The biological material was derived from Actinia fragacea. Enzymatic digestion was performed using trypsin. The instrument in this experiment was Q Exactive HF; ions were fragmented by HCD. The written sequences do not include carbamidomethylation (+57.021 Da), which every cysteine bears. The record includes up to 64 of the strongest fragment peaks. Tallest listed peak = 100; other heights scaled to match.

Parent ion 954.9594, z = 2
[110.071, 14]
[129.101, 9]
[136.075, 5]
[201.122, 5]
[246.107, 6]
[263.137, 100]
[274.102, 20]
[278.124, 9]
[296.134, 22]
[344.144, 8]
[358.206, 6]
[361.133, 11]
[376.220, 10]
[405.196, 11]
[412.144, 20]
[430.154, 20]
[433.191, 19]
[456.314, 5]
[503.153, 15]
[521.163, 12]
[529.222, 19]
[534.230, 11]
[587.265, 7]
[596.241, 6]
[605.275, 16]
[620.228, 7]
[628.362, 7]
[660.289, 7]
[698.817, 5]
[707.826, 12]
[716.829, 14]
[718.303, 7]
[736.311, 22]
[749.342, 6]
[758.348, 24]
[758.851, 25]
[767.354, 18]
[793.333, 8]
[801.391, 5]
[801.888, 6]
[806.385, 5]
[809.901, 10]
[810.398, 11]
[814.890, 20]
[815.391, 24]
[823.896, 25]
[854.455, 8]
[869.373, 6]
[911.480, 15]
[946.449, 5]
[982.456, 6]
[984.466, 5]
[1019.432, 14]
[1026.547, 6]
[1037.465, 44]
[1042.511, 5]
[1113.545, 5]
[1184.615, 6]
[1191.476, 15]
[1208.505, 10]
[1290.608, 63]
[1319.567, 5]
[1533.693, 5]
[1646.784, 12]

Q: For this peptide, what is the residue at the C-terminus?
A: F (phenylalanine).

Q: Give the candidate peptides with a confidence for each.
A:
- TGHHTAMGPEGDKLTLPF (0.99)

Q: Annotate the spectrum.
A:
- 263.137: y2
- 758.851: b15-H2O++ isotope
- 823.896: b16++
- 758.348: b15-H2O++
- 815.391: b16-H2O++ isotope
- 296.134: b3
- 736.311: b7
- 814.890: b16-H2O++
- 433.191: b4
- 767.354: b15++
- 605.275: b6
- 1191.476: b12
- 1019.432: b10
- 110.071: imm. H
- 716.829: b14++
- 707.826: b14-H2O++
- 1646.784: b16
- 405.196: a4
- 376.220: y3
- 278.124: b3-H2O
- 793.333: b8
- 587.265: b6-H2O
- 660.289: b13++
- 718.303: b7-H2O
- 596.241: b12++
- 946.449: precursor-NH3++
- 456.314: int. KLTL
- 1533.693: b15
- 1319.567: b13

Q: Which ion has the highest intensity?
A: Peak m/z 263.137 -> y2: the last 2 residues (PF), charge 1+.

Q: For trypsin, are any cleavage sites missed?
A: 1, namely after K13.